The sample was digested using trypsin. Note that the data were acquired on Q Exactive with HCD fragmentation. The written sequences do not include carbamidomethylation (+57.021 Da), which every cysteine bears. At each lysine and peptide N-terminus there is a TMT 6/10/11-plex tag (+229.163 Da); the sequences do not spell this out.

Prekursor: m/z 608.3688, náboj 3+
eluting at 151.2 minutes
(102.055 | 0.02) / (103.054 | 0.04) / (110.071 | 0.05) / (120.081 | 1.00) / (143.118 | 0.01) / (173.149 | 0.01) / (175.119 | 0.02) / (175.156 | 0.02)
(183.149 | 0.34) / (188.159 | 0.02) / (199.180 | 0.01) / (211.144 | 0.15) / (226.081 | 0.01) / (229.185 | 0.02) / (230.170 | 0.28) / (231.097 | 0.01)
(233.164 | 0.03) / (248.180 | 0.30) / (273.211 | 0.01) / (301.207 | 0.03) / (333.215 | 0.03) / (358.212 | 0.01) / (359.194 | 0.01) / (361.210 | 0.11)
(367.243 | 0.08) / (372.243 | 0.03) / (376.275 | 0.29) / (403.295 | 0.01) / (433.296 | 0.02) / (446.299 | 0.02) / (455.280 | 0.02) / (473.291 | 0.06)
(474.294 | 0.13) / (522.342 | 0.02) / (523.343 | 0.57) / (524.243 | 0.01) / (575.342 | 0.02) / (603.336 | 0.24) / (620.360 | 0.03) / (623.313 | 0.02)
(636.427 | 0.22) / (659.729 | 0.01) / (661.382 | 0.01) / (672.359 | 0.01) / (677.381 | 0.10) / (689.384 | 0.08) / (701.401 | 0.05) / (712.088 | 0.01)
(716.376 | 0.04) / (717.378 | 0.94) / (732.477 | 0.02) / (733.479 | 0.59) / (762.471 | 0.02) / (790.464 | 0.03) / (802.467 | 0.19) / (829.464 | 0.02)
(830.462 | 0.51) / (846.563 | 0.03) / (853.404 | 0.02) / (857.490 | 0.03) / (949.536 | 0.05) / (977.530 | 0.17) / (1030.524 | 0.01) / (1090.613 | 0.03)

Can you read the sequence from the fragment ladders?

Taking the precursor at m/z 608.3688 with its charge of 3+, we get a neutral mass of 1822.085 Da.

y ions read from the C-terminal end; the starting point is water plus a proton (19.018):
y1 376.275: +357.257 = K(+229.16)
y2 523.343: +147.068 = F
y3 636.427: +113.084 = L/I
y4 733.479: +97.052 = P
y5 846.563: +113.084 = L/I
What remains between the final y ion and the whole peptide (MH+)? 976.53 = an open gap

From the N-terminus, the b series, with one proton (1.007) as its origin:
b1 361.210: +360.203 = M with the terminal +229.16
b2 474.294: +113.084 = L/I
b3 603.336: +129.042 = E
b4 717.378: +114.042 = N
b5 830.462: +113.084 = L/I
b6 977.530: +147.068 = F
b7 1090.613: +113.083 = L/I

The matching sequence is MLENIFLPLFK, which has a calculated mass of 1822.083 Da. The steps do not tell L from I, so the letters chosen there are not shown by the ladders.

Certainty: 0.99
Ion assignments:
ion	m/z
Imm-E	102.055
Imm-F	120.081
int. LP-CO	183.149
int. LP	211.144
whole tag	230.170
a1	333.215
int. FLP	358.212
b1	361.210
y4^2+	367.243
y1	376.275
a2	446.299
b2	474.294
y2	523.343
a3	575.342
b3	603.336
y3	636.427
a4	689.384
b4	717.378
y4	733.479
a5	802.467
b5	830.462
y5	846.563
a6	949.536
b6	977.530
b7	1090.613